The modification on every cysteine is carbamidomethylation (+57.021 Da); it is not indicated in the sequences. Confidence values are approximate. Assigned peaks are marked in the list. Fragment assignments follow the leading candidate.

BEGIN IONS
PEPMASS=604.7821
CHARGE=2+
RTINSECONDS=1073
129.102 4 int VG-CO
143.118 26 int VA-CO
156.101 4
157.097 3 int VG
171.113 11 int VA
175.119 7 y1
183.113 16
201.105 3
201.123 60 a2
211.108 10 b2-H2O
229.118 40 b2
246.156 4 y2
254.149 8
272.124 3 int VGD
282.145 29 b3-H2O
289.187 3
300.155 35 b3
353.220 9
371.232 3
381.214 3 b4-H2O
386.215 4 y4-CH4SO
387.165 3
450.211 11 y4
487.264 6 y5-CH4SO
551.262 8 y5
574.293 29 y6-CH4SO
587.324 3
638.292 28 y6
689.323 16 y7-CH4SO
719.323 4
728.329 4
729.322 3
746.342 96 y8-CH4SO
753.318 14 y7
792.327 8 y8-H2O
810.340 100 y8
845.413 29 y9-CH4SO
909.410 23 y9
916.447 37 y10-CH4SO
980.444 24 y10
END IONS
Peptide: EVAVGDSTGM[+15.9949]AR (99%)
Calculated mass: 1207.5503 Da
Mass error: -0.5 ppm
Share of listed intensity explained: 91%
Cleavages seen: 9 of 11
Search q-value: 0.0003
Species: Homo sapiens
Observed mass: 1207.550 Da

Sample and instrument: Proteolysis was carried out with trypsin. The mass spectrometer used was Q Exactive HF, with HCD as the fragmentation method.